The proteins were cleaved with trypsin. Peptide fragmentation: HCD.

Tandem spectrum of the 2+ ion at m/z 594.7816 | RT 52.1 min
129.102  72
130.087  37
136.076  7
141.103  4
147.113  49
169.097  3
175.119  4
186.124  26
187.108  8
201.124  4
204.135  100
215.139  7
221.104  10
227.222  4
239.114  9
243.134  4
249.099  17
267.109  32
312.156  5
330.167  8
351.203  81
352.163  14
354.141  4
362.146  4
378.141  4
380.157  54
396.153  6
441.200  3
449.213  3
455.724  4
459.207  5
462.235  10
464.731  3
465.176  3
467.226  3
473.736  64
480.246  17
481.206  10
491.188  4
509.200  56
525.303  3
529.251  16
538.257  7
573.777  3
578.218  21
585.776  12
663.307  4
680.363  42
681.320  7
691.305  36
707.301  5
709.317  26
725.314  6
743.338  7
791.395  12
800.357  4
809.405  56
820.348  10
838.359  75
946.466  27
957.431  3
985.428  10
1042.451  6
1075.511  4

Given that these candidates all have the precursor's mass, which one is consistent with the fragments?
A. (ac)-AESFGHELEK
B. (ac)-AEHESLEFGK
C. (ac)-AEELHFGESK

Choice B ((ac)-AEHESLEFGK).

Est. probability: 0.99
Fragment annotation: 204.135 [y(2)], 351.203 [y(3)], 838.359 [b(7)], 129.102 [y(1)-H2O], 473.736 [y(8)^2], 809.405 [y(7)], 509.200 [b(4)], 380.157 [b(3)], 147.113 [y(1)], 680.363 [y(6)], 130.087 [y(1)-NH3], 691.305 [b(6)-H2O], 267.109 [EH internal], 946.466 [y(8)], 186.124 [y(2)-H2O], 709.317 [b(6)], 578.218 [b(5)-H2O], 249.099 [EH-H2O internal], 480.246 [y(4)], 529.251 [y(9)-H2O^2], 352.163 [a(3)], 585.776 [parent-H2O^2], 791.395 [y(7)-H2O], 481.206 [a(4)], 820.348 [b(7)-H2O], 985.428 [b(8)], 462.235 [y(4)-H2O], 239.114 [EH-CO internal], 330.167 [ESL internal], 187.108 [y(2)-NH3], 681.320 [a(6)], 215.139 [LE-CO internal], 538.257 [y(9)^2], 1042.451 [b(9)], 396.153 [EHE internal], 459.207 [ESLE internal], 312.156 [ESL-H2O internal], 354.141 [HES internal], 378.141 [EHE-H2O internal], 201.124 [SL internal], 243.134 [LE internal], 362.146 [b(3)-H2O], 491.188 [b(4)-H2O], 1075.511 [y(9)], 957.431 [a(8)], 464.731 [y(8)-H2O^2], 467.226 [HESL internal]